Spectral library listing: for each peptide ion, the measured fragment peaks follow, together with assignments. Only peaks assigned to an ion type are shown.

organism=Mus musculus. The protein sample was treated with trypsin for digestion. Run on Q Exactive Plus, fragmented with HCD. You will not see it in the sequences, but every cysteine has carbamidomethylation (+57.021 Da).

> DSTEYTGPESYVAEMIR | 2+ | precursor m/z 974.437
1251.599|100% [y11]
1352.649|71% [y12]
1194.580|57% [y10]
175.119|34% [y1]
1515.705|32% [y13]
286.103|23% [b3-H2O]
136.075|22% [immonium Y]
415.144|21% [b4-H2O]
968.486|20% [y8]
619.322|18% [y5]
231.098|15% [int(TE)]
718.388|13% [y6]
881.448|8% [y7]
433.155|8% [b4]
419.241|7% [y3]
548.288|6% [y4]
213.086|6% [int(TE-H2O)]
265.117|5% [int(YT)]
203.102|4% [int(TE-CO)]
Assignment confidence: 0.99

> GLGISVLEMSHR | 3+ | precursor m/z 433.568
143.118|100% [a2]
772.376|38% [y6]
659.291|31% [y5]
171.113|25% [b2]
530.249|22% [y4]
958.475|21% [y8]
159.112|19% [int(SV-CO)]
175.119|16% [y1]
258.144|12% [int(GIS)]
240.134|11% [int(GIS-H2O)]
399.210|10% [y3]
187.107|9% [int(SV)]
871.443|8% [y7]
110.071|8% [immonium H]
228.134|7% [b3]
479.741|7% [y8^2]
386.691|6% [y6^2]
102.055|6% [immonium E]
201.123|6% [int(IS)]
104.053|5% [immonium M]
173.128|4% [int(IS-CO)]
243.133|4% [int(LE)]
185.164|4% [int(VL-CO)]
312.178|3% [y2]
641.282|3% [y5-H2O]
564.795|3% [y10^2]
282.180|2% [int(ISV-H2O)]
158.092|2% [y1-NH3]
300.190|2% [int(ISV)]
213.159|2% [int(VL)]
215.138|2% [int(LE-CO)]
183.113|2% [int(IS-H2O)]
509.308|2% [b6-H2O]
Assignment confidence: 0.99

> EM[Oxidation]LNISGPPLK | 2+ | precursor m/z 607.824
86.097|100% [immonium L/I]
598.355|52% [y6]
129.102|48% [y1-H2O]
259.074|46% [b2-H2O]
454.302|27% [y4]
825.483|26% [y8]
84.081|25% [immonium K-NH3]
511.323|21% [y5]
938.568|21% [y9]
84.045|18% [immonium E-H2O]
147.113|18% [y1]
711.439|18% [y7]
277.085|16% [b2]
102.055|12% [a1]
213.086|12% [b2-CH4SO]
104.053|11% [immonium M]
130.086|10% [y1-NH3]
372.158|8% [b3-H2O]
486.204|8% [b4-H2O]
808.448|6% [y8-NH3]
87.056|6% [immonium N]
599.284|6% [b5-H2O]
Assignment confidence: 0.99

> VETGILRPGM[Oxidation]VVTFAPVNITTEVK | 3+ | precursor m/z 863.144
1000.565|100% [y9]
201.123|35% [a2]
229.118|34% [b2]
1071.599|30% [y10]
1319.719|29% [y12]
769.453|26% [b7]
804.445|19% [y7]
1218.668|18% [y11]
577.318|17% [y5]
500.786|17% [y9^2]
1180.156|13% [y22^2]
311.171|12% [int(PVN)]
1169.638|11% [b11]
1268.705|10% [b12]
401.184|9% [int(PGM[Oxidation]V)]
476.270|8% [y4]
1141.641|8% [a11]
249.123|8% [int(TF)]
424.255|8% [int(PVNI)]
1070.566|8% [b10]
246.181|8% [y2]
585.319|8% [b11^2]
903.514|7% [y8]
1148.157|7% [y22-CH4SO^2]
1587.857|7% [b15]
221.128|7% [int(TF-CO)]
302.117|7% [int(PGM[Oxidation])]
535.786|6% [b10^2]
330.164|6% [b3]
690.404|6% [y6]
676.372|6% [b13-H2O^2]
1044.586|6% [y19^2]
197.128|5% [int(PV)]
576.315|5% [b11-H2O^2]
685.378|5% [b13^2]
1351.732|5% [b13-H2O]
1369.747|5% [b13]
526.780|5% [b10-H2O^2]
1418.792|4% [y13]
387.187|4% [b4]
525.303|4% [int(PVNIT)]
Assignment confidence: 0.99